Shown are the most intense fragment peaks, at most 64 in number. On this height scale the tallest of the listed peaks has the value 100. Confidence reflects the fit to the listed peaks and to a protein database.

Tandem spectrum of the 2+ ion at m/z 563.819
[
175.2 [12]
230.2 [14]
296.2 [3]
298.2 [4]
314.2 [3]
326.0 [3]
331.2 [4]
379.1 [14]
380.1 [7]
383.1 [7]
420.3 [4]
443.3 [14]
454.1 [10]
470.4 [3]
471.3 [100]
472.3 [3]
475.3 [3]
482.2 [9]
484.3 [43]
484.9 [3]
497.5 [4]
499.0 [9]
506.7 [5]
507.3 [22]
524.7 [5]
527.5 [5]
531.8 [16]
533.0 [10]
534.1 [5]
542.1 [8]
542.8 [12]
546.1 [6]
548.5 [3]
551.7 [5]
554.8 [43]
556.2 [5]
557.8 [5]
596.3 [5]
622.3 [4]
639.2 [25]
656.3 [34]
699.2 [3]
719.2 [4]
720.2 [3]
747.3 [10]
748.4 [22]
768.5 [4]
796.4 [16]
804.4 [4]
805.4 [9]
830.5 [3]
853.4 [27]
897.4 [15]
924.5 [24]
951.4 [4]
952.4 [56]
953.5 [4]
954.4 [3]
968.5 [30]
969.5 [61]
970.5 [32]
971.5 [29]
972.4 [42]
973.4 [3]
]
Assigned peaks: 175.2 -> y1, 331.2 -> y3, 656.3 -> y5, 507.3 -> y6²⁺, 471.3 -> b2, 796.4 -> b4, 853.4 -> b5, 952.4 -> b6, 314.2 -> y3-NH3, 542.1 -> y4-NH3, 639.2 -> y5-NH3, 443.3 -> a2, 924.5 -> a6, 554.8 -> p-H2O²⁺, 472.3 -> b2 13C, 953.5 -> b6 13C
Call: (ac)-AK(tmt)PC(nem)GVR
Est. probability: 95%
Elemental formula: C46[13C]4H84N13[15N]O13S
Intensity explained: 44%
Bond coverage: 5 of 6
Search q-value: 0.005
Organism: Mus musculus
Observed mass: 1125.623 Da

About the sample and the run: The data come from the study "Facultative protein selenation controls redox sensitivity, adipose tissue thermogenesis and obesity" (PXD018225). The sample was prepared from Mus musculus. Proteins were cut into peptides with trypsin. Mass spectrometer LTQ Orbitrap Velos, fragmentation CID. Fragment masses are of low resolution, good to about 0.5 m/z.